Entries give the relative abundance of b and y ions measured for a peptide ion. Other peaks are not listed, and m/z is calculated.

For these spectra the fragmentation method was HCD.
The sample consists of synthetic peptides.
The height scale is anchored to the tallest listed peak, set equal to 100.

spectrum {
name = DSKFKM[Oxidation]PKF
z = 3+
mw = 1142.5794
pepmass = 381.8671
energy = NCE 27
813.433 [16] <y6>
753.360 [4] <b6>
666.364 [20] <y5>
606.325 [27] <b5>
538.269 [25] <y4>
514.784 [78] <y8(2+)>
489.758 [22] <b8(2+)>
478.230 [29] <b4>
471.267 [72] <y7(2+)>
425.710 [1] <b7(2+)>
407.220 [52] <y6(2+)>
391.234 [100] <y3>
377.184 [8] <b6(2+)>
333.686 [9] <y5(2+)>
331.161 [9] <b3>
303.666 [7] <b5(2+)>
294.181 [26] <y2>
269.638 [8] <y4(2+)>
203.066 [16] <b2>
196.121 [5] <y3(2+)>
166.086 [60] <y1>
166.084 [60] <b3(2+)>
}

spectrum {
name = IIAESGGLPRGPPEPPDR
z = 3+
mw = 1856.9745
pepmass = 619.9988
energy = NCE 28
872.952 [9] <y17(2+)>
864.421 [1] <y8>
816.410 [100] <y16(2+)>
807.400 [8] <y7>
780.892 [16] <y15(2+)>
716.371 [23] <y14(2+)>
710.347 [1] <y6>
672.855 [11] <y13(2+)>
644.344 [3] <y12(2+)>
628.330 [1] <b7>
615.833 [1] <y11(2+)>
559.291 [3] <y10(2+)>
514.287 [1] <b5>
484.251 [8] <y4>
427.255 [1] <b4>
298.213 [3] <b3>
227.175 [15] <b2>
175.119 [3] <y1>
}

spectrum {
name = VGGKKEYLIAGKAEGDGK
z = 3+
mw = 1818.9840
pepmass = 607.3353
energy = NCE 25
1116.641 [2] <b11>
1059.620 [5] <b10>
988.583 [7] <b9>
945.500 [8] <y10>
875.499 [10] <b8>
860.965 [8] <y17(2+)>
837.446 [7] <b17(2+)>
832.416 [34] <y9>
808.936 [100] <b16(2+)>
761.379 [24] <y8>
739.896 [13] <y14(2+)>
722.912 [11] <b14(2+)>
704.357 [5] <y7>
675.849 [5] <y13(2+)>
658.390 [6] <b13(2+)>
622.872 [17] <b12(2+)>
611.327 [4] <y12(2+)>
599.351 [2] <b6>
576.262 [16] <y6>
558.824 [4] <b11(2+)>
530.313 [17] <b10(2+)>
529.796 [2] <y11(2+)>
505.225 [5] <y5>
494.795 [22] <b9(2+)>
473.254 [10] <y10(2+)>
438.253 [9] <b8(2+)>
416.712 [18] <y9(2+)>
381.193 [9] <y8(2+)>
376.183 [7] <y4>
352.682 [2] <y7(2+)>
342.214 [3] <b4>
214.119 [2] <b3>
204.134 [68] <y2>
157.097 [3] <b2>
147.113 [5] <y1>
}

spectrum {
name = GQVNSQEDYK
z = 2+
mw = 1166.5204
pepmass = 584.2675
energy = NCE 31
982.448 [81] <y8>
883.379 [77] <y7>
769.336 [32] <y6>
682.304 [11] <y5>
425.203 [7] <y3>
310.176 [22] <y2>
285.156 [21] <b3>
186.087 [100] <b2>
147.113 [13] <y1>
}

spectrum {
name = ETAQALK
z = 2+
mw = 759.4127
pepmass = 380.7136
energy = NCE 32
631.377 [7] <y6>
530.330 [56] <y5>
459.293 [25] <y4>
331.234 [60] <y3>
260.197 [32] <y2>
231.098 [53] <b2>
147.113 [100] <y1>
}

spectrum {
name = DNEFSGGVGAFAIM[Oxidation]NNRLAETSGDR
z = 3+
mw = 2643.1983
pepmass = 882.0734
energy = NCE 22
1208.072 [9] <y23(2+)>
1143.550 [49] <y22(2+)>
1070.016 [96] <y21(2+)>
1026.500 [65] <y20(2+)>
997.989 [25] <y19(2+)>
969.479 [16] <y18(2+)>
934.390 [2] <b10>
919.944 [100] <y17(2+)>
891.434 [12] <y16(2+)>
863.353 [1] <b9>
855.915 [18] <y15(2+)>
782.381 [10] <y14(2+)>
746.862 [6] <y13(2+)>
707.263 [4] <b7>
650.242 [2] <b6>
616.803 [2] <y11(2+)>
593.220 [10] <b5>
559.781 [1] <y10(2+)>
506.188 [19] <b4>
359.120 [52] <b3>
230.077 [28] <b2>
175.119 [3] <y1>
}

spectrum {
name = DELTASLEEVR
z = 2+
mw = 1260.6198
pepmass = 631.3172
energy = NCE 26
1017.557 [26] <y9>
988.447 [1] <b9>
904.473 [100] <y8>
803.426 [80] <y7>
732.389 [67] <y6>
730.362 [1] <b7>
645.357 [20] <y5>
617.278 [3] <b6>
573.804 [1] <y10(2+)>
532.273 [21] <y4>
530.246 [5] <b5>
509.282 [10] <y9(2+)>
459.209 [20] <b4>
452.740 [2] <y8(2+)>
403.230 [8] <y3>
402.217 [1] <y7(2+)>
358.161 [28] <b3>
323.182 [1] <y5(2+)>
274.187 [8] <y2>
245.077 [89] <b2>
175.119 [6] <y1>
}

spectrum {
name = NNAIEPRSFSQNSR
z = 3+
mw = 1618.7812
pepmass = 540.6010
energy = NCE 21
753.376 [8] <y13(2+)>
696.355 [96] <y12(2+)>
660.836 [100] <y11(2+)>
604.294 [72] <y10(2+)>
591.284 [3] <y5>
542.257 [2] <b5>
539.773 [53] <y9(2+)>
504.252 [1] <y4>
491.247 [2] <y8(2+)>
413.214 [5] <b4>
300.130 [25] <b3>
296.146 [1] <y5(2+)>
229.093 [35] <b2>
175.119 [1] <y1>
}

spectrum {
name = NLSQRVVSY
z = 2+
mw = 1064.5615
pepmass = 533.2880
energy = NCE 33
951.526 [3] <y8>
884.495 [7] <b8>
838.442 [100] <y7>
797.463 [20] <b7>
751.410 [14] <y6>
698.394 [11] <b6>
623.351 [5] <y5>
599.326 [9] <b5>
368.182 [1] <y3>
349.701 [1] <b6(2+)>
315.166 [2] <b3>
300.167 [3] <b5(2+)>
269.113 [29] <y2>
228.134 [15] <b2>
182.081 [22] <y1>
}

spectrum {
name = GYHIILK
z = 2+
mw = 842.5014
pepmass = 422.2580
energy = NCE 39
623.424 [4] <y5>
584.319 [6] <b5>
486.365 [8] <y4>
471.235 [33] <b4>
393.747 [1] <y6(2+)>
373.281 [12] <y3>
358.151 [100] <b3>
312.216 [14] <y5(2+)>
260.197 [26] <y2>
236.121 [1] <b4(2+)>
221.092 [1] <b2>
147.113 [45] <y1>
}

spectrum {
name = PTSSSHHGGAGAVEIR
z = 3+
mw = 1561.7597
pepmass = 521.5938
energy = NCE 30
1047.460 [2] <b12>
966.512 [12] <y10>
829.453 [38] <y9>
772.431 [9] <y8>
733.361 [100] <y15(2+)>
682.837 [92] <y14(2+)>
644.373 [7] <y6>
639.321 [13] <y13(2+)>
638.289 [7] <b14(2+)>
597.263 [11] <b6>
595.805 [6] <y12(2+)>
573.768 [4] <b13(2+)>
552.289 [8] <y11(2+)>
524.234 [6] <b12(2+)>
488.715 [3] <b11(2+)>
483.759 [30] <y10(2+)>
460.204 [4] <b10(2+)>
460.204 [4] <b5>
424.686 [3] <b9(2+)>
417.246 [3] <y3>
396.175 [5] <b8(2+)>
367.664 [10] <b7(2+)>
288.203 [20] <y2>
286.140 [2] <b3>
199.108 [18] <b2>
175.119 [7] <y1>
}

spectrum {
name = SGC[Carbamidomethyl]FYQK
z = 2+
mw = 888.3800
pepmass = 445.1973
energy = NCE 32
802.355 [53] <y6>
745.334 [60] <y5>
615.223 [4] <b5>
585.303 [100] <y4>
452.160 [8] <b4>
438.235 [68] <y3>
373.171 [24] <y5(2+)>
305.091 [59] <b3>
275.171 [45] <y2>
147.113 [59] <y1>
145.061 [63] <b2>
}

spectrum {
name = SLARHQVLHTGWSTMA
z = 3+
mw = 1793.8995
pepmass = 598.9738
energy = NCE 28
1042.590 [21] <b9>
905.532 [28] <b8>
854.441 [8] <y15(2+)>
853.433 [10] <b15(2+)>
792.448 [18] <b7>
787.913 [67] <b14(2+)>
737.389 [56] <b13(2+)>
693.873 [100] <b12(2+)>
600.833 [53] <b11(2+)>
572.323 [23] <b10(2+)>
565.320 [10] <b5>
521.799 [25] <b9(2+)>
453.269 [7] <b8(2+)>
428.262 [5] <b4>
396.727 [11] <b7(2+)>
347.193 [9] <b6(2+)>
322.143 [4] <y3>
272.160 [4] <b3>
221.095 [73] <y2>
201.123 [10] <b2>
}

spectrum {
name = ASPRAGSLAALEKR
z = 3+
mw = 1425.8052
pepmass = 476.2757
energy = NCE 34
1124.606 [1] <b12>
1015.589 [2] <y10>
995.563 [1] <b11>
944.552 [1] <y9>
887.531 [1] <y8>
882.479 [16] <b10>
811.442 [26] <b9>
800.499 [2] <y7>
740.405 [49] <b8>
687.415 [57] <y6>
678.391 [22] <y13(2+)>
634.875 [100] <y12(2+)>
627.321 [52] <b7>
626.854 [4] <b13(2+)>
616.378 [97] <y5>
586.349 [3] <y11(2+)>
545.341 [68] <y4>
540.289 [5] <b6>
508.298 [1] <y10(2+)>
483.267 [3] <b5>
472.780 [1] <y9(2+)>
441.743 [2] <b10(2+)>
432.257 [63] <y3>
412.230 [3] <b4>
406.225 [9] <b9(2+)>
400.753 [3] <y7(2+)>
370.706 [13] <b8(2+)>
344.211 [26] <y6(2+)>
314.164 [4] <b7(2+)>
308.692 [38] <y5(2+)>
303.214 [64] <y2>
273.174 [29] <y4(2+)>
270.648 [1] <b6(2+)>
216.632 [1] <y3(2+)>
175.119 [48] <y1>
159.076 [24] <b2>
152.111 [1] <y2(2+)>
}